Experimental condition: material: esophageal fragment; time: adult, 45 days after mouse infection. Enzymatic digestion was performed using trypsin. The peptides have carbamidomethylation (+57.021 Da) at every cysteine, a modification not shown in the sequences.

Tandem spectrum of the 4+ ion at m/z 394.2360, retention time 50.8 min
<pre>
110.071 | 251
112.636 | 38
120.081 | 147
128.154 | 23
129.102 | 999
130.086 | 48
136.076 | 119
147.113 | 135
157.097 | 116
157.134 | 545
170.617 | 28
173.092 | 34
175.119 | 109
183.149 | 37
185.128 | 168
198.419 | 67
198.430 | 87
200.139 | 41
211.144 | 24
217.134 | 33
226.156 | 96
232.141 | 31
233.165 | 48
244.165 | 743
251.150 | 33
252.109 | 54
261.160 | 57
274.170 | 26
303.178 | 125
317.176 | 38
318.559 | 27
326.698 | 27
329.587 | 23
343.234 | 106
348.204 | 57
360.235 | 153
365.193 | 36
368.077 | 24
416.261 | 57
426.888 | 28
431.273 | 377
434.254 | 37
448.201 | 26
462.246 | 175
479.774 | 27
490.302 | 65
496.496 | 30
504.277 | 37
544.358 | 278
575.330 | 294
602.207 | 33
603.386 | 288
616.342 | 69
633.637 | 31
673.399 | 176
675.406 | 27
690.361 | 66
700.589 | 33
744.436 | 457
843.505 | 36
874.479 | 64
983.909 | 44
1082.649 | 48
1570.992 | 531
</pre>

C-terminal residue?
Lysine, symbol K.

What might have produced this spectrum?
GVPIHNIVAELAGRK - 0.99

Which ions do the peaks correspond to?
a2 (129.102), y7 (744.436), y4 (431.273), internal-PIHNI (575.330), y5 (544.358), immonium H (110.071), y6 (673.399), internal-PIHN (462.246), y3 (360.235), y1 (147.113), b2 (157.097), a3 (226.156), internal-PIH (348.204), y1-NH3 (130.086), internal-IHN (365.193), y8 (843.505)